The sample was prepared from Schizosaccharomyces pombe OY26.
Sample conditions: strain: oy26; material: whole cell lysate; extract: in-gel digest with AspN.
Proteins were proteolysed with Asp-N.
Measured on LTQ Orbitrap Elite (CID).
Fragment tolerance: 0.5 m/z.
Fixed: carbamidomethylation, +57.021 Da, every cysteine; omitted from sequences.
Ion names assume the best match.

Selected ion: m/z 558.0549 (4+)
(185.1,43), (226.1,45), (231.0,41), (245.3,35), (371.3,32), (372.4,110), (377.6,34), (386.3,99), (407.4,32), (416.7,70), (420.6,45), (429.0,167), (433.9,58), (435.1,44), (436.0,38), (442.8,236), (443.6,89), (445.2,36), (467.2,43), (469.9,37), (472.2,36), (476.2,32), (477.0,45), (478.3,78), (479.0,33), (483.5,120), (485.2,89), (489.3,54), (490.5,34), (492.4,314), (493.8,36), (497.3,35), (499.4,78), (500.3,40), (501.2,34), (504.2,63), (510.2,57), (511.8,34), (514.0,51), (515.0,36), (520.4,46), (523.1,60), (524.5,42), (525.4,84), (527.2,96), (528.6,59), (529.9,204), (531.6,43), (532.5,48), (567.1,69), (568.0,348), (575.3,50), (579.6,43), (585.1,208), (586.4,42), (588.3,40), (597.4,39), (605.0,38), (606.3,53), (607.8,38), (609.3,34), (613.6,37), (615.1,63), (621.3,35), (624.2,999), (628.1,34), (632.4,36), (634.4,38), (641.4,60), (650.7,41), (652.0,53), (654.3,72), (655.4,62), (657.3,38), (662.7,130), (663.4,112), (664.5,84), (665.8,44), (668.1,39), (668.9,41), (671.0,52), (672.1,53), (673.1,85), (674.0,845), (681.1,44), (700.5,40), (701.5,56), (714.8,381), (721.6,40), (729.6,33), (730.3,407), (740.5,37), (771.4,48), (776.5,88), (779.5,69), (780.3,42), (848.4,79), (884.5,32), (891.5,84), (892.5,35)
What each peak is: y12++ 624.2 | y14++ 730.3 | b8++ 492.4 | b7++ 442.8 | y10-H2O++ 529.9 | b6++ 386.3 | y7 776.5 | y8 891.5 | y5 575.3 | b6 771.4 | y8 isotope 892.5 | y4 476.2 | b7 884.5
Best match: DKYKHVLVLGGKDNSVRETA
Confidence: near certain, 99%
Mods: none
Chemical formula: C97H161N29O31
Monoisotopic mass: 2228.1913 Da
Mass error: -0.4 ppm
Matched intensity: 30%
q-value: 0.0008
Protein match: Cardiolipin synthase (CMP-forming) / mitochondrial hydrolase fusion protein (crd1, O13899)
Neutral mass: 2228.190 Da
Peptide ends: one end was not made by the enzyme
Residues the ladder does not order: D1-V6, L9-K12, N14-S15, R17-A20